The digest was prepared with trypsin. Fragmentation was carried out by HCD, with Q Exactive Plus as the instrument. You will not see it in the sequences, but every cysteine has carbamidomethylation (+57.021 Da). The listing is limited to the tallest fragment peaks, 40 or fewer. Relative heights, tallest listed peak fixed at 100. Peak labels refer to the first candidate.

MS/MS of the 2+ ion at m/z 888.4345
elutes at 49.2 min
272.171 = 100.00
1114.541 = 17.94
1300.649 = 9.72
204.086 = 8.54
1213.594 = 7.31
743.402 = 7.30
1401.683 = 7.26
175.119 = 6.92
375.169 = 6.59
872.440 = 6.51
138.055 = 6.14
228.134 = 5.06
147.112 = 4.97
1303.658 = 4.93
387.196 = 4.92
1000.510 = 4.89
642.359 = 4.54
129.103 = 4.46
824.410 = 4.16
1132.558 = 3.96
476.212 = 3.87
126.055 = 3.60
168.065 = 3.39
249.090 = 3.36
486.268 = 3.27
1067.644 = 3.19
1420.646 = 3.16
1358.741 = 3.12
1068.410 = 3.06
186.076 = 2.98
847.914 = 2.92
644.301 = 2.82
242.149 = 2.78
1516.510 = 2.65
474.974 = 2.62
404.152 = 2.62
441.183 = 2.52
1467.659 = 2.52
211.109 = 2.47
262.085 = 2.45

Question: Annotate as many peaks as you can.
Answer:
175.119	y1
272.171	y2
387.196	y3
486.268	y4
642.359	y6
743.402	y7
872.440	y8
1000.510	y9
1114.541	y10
1213.594	y11
1300.649	y12
1401.683	y13
228.134	b2
375.169	b3
476.212	b4
211.109	b2-NH3
644.301	b6-H2O
249.090	int. M(ox)T
262.085	int. NM(ox)

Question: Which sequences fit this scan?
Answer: INM(ox)TSVNQETGVVDPR (confidence 99%)

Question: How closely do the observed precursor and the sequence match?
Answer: Error in ppm: +1.4 (calculated m/z 888.4333).

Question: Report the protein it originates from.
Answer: UBC core domain-containing protein (AXG93_815s1350, A0A176W208), residues 87 to 102.